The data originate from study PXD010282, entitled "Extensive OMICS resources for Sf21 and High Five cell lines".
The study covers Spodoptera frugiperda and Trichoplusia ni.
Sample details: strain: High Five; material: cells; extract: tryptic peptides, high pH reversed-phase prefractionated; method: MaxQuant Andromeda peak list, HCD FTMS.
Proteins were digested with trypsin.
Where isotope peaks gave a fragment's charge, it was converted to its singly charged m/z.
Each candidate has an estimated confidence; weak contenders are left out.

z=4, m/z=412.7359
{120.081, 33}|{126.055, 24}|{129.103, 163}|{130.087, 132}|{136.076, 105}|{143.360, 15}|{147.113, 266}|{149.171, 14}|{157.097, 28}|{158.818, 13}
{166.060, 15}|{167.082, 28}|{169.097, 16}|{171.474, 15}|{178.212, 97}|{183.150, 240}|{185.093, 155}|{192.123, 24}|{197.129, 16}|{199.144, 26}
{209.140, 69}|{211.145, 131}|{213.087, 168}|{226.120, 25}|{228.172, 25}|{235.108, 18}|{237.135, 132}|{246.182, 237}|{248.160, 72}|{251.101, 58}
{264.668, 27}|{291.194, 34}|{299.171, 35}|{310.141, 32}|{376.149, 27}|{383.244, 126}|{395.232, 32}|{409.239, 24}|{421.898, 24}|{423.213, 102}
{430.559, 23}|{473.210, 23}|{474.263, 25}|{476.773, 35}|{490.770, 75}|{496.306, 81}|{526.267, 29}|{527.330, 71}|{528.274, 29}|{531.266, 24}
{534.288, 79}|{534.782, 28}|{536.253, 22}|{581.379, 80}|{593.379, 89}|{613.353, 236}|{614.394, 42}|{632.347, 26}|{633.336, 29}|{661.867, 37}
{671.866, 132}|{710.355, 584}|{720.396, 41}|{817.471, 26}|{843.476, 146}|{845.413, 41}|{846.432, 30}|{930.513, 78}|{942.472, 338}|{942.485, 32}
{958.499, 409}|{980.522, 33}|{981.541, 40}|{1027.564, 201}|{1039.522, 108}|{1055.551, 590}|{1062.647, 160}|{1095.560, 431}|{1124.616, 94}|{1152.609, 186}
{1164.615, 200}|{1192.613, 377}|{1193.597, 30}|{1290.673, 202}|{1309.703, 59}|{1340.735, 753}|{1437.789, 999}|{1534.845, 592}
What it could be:
1. LPPDYAIREPIHVK (confident)
Chemical formula: C77H122N20O20
Calculated mass: 1646.9144 Da
Mass error: +0.0 ppm
Matched intensity: 57%
Cleavages seen: 11 of 13
Protein: Sortilin-related receptor (LOC113495973, A0A7E5VR08)
Residues: 1913-1926
Protein's organism: Trichoplusia ni
Order not fixed by the main ion series: I7-E9
Matched peaks: 129.103: y1-H2O, 130.087: y1-NH3, 136.076: Y immonium, 147.113: y1, 183.150: a2, 185.093: int PD-CO, 192.123: y3++, 209.140: int HV-CO, 211.145: b2, 213.087: int PD, 228.172: y2-H2O, 235.108: int YA, 237.135: int HV, 246.182: y2, 310.141: int PPD, 376.149: int PDY, 383.244: y3, 409.239: y10+++, 496.306: y8++, 528.274: b9++, 593.379: y5, 613.353: y10++, 661.867: y11-H2O++, 1027.564: a9, 1055.551: b9, 1062.647: y9, 1124.616: a10, 1152.609: b10, 1340.735: y11, 1437.789: y12, 1534.845: y13